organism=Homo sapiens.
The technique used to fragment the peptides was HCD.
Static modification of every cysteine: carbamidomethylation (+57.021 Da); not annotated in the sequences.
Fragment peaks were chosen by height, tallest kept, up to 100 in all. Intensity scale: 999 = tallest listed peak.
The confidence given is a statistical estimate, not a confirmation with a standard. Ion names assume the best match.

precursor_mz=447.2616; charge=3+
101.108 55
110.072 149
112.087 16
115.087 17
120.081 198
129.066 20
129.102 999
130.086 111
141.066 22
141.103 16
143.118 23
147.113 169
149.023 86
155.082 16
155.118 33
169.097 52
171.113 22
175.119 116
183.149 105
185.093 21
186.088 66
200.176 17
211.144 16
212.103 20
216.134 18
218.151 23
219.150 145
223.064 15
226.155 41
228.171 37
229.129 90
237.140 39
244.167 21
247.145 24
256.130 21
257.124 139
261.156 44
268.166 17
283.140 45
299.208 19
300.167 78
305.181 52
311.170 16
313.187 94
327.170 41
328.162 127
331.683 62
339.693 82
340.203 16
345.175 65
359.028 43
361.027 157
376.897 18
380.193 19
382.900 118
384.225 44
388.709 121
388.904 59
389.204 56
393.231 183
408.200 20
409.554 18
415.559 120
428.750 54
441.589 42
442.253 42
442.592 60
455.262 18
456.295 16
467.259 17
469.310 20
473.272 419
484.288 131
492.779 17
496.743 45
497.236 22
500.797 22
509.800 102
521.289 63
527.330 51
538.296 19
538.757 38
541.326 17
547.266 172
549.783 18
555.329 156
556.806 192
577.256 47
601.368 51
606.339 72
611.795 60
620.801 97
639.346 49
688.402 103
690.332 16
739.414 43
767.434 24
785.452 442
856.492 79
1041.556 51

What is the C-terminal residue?
Lysine, written K.

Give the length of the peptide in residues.
Peptide length = 15 residues.

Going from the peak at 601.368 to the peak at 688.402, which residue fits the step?
It works out to 87.034, which fits serine (S) (residue mass 87.032).

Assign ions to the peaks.
mz,ion
147.113,y1
218.151,y2
305.181,y3
473.272,y5
237.140,y5++
601.368,y6
688.402,y7
785.452,y8
393.231,y8++
856.492,y9
428.750,y9++
492.779,y11++
1041.556,y12
521.289,y12++
556.806,y13++
606.339,y14++
228.171,b2
299.208,b3
484.288,b6
555.329,b7
739.414,b9
129.102,y1-H2O
130.086,y1-NH3
455.262,y5-H2O
767.434,y8-H2O
384.225,y8-H2O++
211.144,b2-NH3
141.103,b3-H2O++
467.259,b6-NH3
538.296,b7-NH3
101.108,a1
200.176,a2
456.295,a6
527.330,a7
441.589,prec-NH3+++
186.088,int(AGG)
256.130,int(APS)
257.124,int(AGGA)
313.187,int(PSK)
327.170,int(AAPS)

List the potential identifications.
KVAGGAAPSKPASAK
Reliability: 99%

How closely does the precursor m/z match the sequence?
Error in ppm: +0.8 (calculated m/z 447.2613).

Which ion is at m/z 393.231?
Identity of m/z 393.231: y8++ - the last 8 residues (PSKPASAK), charge 2+.